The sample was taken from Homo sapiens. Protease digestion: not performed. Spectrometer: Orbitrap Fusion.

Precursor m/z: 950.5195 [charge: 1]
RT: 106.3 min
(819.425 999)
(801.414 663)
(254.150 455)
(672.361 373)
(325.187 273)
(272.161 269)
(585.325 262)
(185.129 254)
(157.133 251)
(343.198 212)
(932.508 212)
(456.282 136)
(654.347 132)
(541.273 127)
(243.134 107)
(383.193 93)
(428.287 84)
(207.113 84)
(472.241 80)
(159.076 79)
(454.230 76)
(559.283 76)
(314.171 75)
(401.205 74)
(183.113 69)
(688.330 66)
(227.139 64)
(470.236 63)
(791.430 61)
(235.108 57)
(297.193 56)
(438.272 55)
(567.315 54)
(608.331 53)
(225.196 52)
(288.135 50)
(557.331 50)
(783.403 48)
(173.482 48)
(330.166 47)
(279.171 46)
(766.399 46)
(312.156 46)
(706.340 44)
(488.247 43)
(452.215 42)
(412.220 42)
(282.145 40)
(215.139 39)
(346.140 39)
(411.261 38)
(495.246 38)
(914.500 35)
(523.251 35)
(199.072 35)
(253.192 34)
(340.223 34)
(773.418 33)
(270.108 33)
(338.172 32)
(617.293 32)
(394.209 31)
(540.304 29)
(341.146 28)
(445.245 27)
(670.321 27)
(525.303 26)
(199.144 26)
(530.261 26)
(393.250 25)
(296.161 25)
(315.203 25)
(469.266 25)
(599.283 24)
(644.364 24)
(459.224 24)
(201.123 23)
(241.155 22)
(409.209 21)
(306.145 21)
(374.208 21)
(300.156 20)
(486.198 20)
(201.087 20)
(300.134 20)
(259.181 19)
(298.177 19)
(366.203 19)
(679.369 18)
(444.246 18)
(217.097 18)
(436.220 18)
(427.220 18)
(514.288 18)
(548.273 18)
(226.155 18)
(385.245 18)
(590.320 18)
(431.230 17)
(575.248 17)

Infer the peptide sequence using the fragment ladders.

The precursor m/z of 950.5195 at charge 1+ translates to a neutral mass of 949.512 Da.

y ions in order from the C-terminus, measured from water plus a proton (19.018):
y2 279.171: +260.153 = a gap (could be F + L/I, in either order)
y3 366.203: +87.032 = S
y4 495.246: +129.043 = E
y5 608.331: +113.085 = L/I
y6 679.369: +71.038 = A
y7 766.399: +87.030 = S
MH+ minus the last y ion: 184.12 = a gap (could be A + L/I, in either order)

b series read N-terminus first; origin at a proton (1.007):
b2 185.129: +184.122 = a gap (could be A + L/I, in either order)
b3 272.161: +87.032 = S
b4 343.198: +71.037 = A
b5 456.282: +113.084 = L/I
b6 585.325: +129.043 = E
b7 672.361: +87.036 = S
b8 819.425: +147.064 = F
How far from the last b ion to MH+ minus water? 113.08 = L/I

Combined: <gap 184.122>SALESFL. These steps give only the mass of each gap. Each L may be isoleucine.

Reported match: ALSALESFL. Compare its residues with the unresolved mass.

- AL: calculated 184.121, observed 184.122
Peptide mass: 949.512 Da (calculated).

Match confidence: 99%
Ion assignments: b8 = 819.425; b8-18 = 801.414; b7 = 672.361; b4-18 = 325.187; b3 = 272.161; b6 = 585.325; b2 = 185.129; a2 = 157.133; b4 = 343.198; p-18 = 932.508; b5 = 456.282; b7-18 = 654.347; LE internal = 243.134; a5 = 428.287; SF-28 internal = 207.113; SA internal = 159.076; ALE internal = 314.171; SALE internal = 401.205; LS-18 internal = 183.113; a8 = 791.430; SF internal = 235.108; b5-18 = 438.272; b6-18 = 567.315; y5 = 608.331; a6 = 557.331; LES internal = 330.166; y2 = 279.171; y7 = 766.399; LES-18 internal = 312.156; LE-28 internal = 215.139; y4 = 495.246; ALE-18 internal = 296.161; a4 = 315.203; a7 = 644.364; LS internal = 201.123; y3 = 366.203; y6 = 679.369; SF-18 internal = 217.097; LSAL internal = 385.245; y5-18 = 590.320